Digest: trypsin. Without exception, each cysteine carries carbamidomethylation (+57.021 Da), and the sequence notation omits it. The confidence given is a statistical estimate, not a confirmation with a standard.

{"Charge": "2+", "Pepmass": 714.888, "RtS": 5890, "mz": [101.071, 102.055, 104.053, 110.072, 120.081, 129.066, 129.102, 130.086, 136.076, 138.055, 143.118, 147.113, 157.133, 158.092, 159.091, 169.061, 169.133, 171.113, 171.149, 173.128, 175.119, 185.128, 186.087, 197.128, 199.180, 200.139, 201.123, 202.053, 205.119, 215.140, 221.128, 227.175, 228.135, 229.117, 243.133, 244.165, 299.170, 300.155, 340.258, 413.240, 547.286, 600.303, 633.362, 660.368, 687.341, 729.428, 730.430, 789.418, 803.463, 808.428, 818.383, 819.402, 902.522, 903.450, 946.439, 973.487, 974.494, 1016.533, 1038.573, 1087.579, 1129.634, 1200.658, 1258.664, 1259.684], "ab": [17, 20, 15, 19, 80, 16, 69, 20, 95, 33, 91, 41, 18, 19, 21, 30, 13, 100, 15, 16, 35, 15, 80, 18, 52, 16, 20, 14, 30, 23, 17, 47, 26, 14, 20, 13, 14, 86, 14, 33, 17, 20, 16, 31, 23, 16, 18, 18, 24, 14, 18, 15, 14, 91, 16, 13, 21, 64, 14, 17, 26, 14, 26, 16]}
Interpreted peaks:
205.12	y2
547.29	y5
660.37	y6
789.42	y7
903.45	y8
1016.53	y9
1258.66	y11
171.11	b2
300.16	b3
413.24	b4
143.12	a2
102.06	E immonium
Best candidate: AVELLNELRGESV - 99%
Formula: C61H105N17O22
Monoisotopic mass: 1427.7620 Da
Matched intensity: 32%
Backbone bonds with an ion: 8 of 12
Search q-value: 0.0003
Residues the ladder does not order: A1-V2, R9-E11, S12-V13